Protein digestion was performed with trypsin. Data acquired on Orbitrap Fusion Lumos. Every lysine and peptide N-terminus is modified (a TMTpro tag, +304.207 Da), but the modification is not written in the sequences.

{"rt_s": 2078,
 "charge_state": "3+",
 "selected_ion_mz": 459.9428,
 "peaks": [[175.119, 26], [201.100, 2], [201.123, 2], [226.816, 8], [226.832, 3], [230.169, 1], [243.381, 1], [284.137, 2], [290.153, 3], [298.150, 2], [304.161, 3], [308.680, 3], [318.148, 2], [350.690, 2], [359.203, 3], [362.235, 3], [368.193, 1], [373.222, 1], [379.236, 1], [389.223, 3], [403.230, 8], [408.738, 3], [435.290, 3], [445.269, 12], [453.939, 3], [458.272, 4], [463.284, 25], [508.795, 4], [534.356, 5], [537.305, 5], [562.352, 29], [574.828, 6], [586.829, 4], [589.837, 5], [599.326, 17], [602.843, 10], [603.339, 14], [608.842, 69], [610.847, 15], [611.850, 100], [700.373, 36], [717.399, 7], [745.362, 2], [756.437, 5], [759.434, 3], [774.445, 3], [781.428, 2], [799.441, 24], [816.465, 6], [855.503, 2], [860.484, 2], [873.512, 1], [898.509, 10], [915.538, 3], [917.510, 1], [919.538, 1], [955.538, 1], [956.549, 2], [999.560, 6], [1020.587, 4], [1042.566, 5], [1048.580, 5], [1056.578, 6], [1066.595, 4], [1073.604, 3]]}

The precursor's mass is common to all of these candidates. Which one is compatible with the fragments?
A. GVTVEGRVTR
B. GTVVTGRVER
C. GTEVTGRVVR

B
The number of matched b and y ions is 9 for A, 14 for B and 6 for C.

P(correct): 99%
Annotated peaks: y1 at 175.119, int. TV at 201.123, y2 at 304.161, y5++ at 308.680, y6-NH3++ at 350.690, y6++ at 359.203, b1 at 362.235, y3 at 403.230, y7++ at 408.738, a2 at 435.290, b2-H2O at 445.269, precursor-H2O+++ at 453.939, y8++ at 458.272, b2 at 463.284, y9++ at 508.795, a3 at 534.356, b3 at 562.352, y5-NH3 at 599.326, y6-NH3 at 700.373, y6 at 717.399, y7-NH3 at 799.441, y7 at 816.465, y8-NH3 at 898.509, y8 at 915.538, y9-NH3 at 999.560